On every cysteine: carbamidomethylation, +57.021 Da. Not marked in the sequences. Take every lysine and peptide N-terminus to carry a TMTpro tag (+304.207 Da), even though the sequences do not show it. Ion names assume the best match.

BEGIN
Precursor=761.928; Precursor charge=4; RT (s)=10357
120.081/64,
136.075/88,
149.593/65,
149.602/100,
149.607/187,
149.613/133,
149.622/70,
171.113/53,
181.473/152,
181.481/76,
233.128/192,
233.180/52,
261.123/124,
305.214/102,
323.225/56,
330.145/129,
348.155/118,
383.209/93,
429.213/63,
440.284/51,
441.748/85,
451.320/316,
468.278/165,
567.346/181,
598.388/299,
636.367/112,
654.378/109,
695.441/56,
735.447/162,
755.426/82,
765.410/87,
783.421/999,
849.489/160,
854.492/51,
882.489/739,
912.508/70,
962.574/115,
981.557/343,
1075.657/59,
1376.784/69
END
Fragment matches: 451.32 y1, 598.39 y2, 735.45 y3, 849.49 y4, 962.57 y5, 1075.66 y6, 1376.78 y9, 468.28 b1, 567.35 b2, 654.38 b3, 783.42 b4, 882.49 b5, 981.56 b6, 636.37 b3-H2O, 765.41 b4-H2O, 440.28 a1, 755.43 a4, 854.49 a5, 171.11 internal IG, 233.13 internal PY-CO, 261.12 internal PY, 330.15 internal PYS-H2O, 348.16 internal PYS, 120.08 F immonium, 136.08 Y immonium, 305.21 whole tag
Call: YVSEVVIGAPYSVTAELLNHFK 99%
Modifications: only the fixed ones; Share of listed intensity explained: 80%; Bond coverage: 13 of 21; Neutral mass: 3043.683 Da; Order taken from the database: I7-V13, T14-E16

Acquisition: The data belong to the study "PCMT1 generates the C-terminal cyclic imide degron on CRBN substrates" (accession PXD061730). Species listed for the study: Homo sapiens and Mus musculus. Sample details: run type: fraction series; material: hippocampus; tmt channels: wild type and Crbn knockout mice (4 each); fraction: 10. The proteins had been digested by trypsin. Fragmentation by HCD; spectra measured on Orbitrap Eclipse.